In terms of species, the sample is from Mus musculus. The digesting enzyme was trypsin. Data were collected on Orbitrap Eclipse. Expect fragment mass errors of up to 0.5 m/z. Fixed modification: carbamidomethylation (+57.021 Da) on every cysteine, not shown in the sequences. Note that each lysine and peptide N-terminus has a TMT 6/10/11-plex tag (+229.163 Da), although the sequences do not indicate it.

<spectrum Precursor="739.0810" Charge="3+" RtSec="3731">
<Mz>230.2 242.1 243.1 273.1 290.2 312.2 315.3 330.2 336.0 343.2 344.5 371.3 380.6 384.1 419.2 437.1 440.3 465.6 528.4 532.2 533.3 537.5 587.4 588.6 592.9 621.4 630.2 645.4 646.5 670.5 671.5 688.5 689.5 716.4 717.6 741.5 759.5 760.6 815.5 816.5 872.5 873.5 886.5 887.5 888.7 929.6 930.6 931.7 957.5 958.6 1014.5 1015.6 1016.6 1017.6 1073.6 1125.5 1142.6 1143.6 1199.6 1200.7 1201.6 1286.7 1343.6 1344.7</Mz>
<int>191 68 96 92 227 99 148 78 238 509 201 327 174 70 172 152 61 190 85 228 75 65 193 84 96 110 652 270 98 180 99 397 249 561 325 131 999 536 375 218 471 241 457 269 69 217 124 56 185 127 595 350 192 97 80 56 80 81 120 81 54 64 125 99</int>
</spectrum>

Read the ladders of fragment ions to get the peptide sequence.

The precursor at m/z 739.0810 with charge 3+ has a neutral mass of 2214.221 Da.

Reading from the C-terminal end, the y series starts at water plus a proton (19.018):
y2 290.2: +271.2 = a mass that would fit D + R
y3 419.2: +129.0 = E
y4 532.2: +113.0 = L/I
y5 645.4: +113.2 = L/I
y6 716.4: +71.0 = A
y7 815.5: +99.1 = V
y8 886.5: +71.0 = A
y9 957.5: +71.0 = A
y10 1014.5: +57.0 = G
y11 1142.6: +128.1 = Q
y12 1199.6: +57.0 = G
y13 1286.7: +87.1 = S
y14 1343.6: +56.9 = G
Delta mass, final y ion to intact peptide (MH+): 871.6 = residues not identified by this step

With a proton (1.007) as the starting point, the b ladder from the N-terminus reads:
b1 343.2: +342.2 = L/I with the terminal +229.16
b2 440.3: +97.1 = P
b3 587.4: +147.1 = F
b4 688.5: +101.1 = T
b5 759.5: +71.0 = A
b6 872.5: +113.0 = L/I
b7 929.6: +57.1 = G
b9 1073.6: +144.0 = a mass that would fit G + S

The steps fix LPFTALGSGQGAAVALLE[gap 271.2], where a mass stands for residues that they leave open. Each L may be isoleucine.

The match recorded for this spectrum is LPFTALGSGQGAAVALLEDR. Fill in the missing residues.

Gap 271.2 -> DR (271.128)
Total: 2214.221 Da calculated, 2214.221 Da from the precursor.

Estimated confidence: very high
Labelled peaks: 273.1 -> y2-NH3, 290.2 -> y2, 315.3 -> a1, 343.2 -> b1, 419.2 -> y3, 440.3 -> b2, 532.2 -> y4, 533.3 -> y4 iso1, 537.5 -> b9^2, 587.4 -> b3, 588.6 -> b3 iso1, 630.2 -> b11^2, 645.4 -> y5, 646.5 -> y5 iso1, 670.5 -> b4-H2O, 671.5 -> b4-H2O iso1, 688.5 -> b4, 716.4 -> y6, 741.5 -> b14-H2O^2 or b5-H2O, 759.5 -> b5, 760.6 -> b5 iso1, 815.5 -> y7, 816.5 -> y7 iso1, 872.5 -> b6, 873.5 -> b6 iso1, 886.5 -> y8, 887.5 -> y8 iso1, 929.6 -> b7, 930.6 -> b7 iso1, 957.5 -> y9, 958.6 -> y9 iso1, 1014.5 -> y10, 1015.6 -> y10 iso1, 1073.6 -> b9, 1125.5 -> y11-NH3, 1142.6 -> y11, 1199.6 -> y12, 1200.7 -> y12 iso1, 1286.7 -> y13, 1343.6 -> y14, 1344.7 -> y14 iso1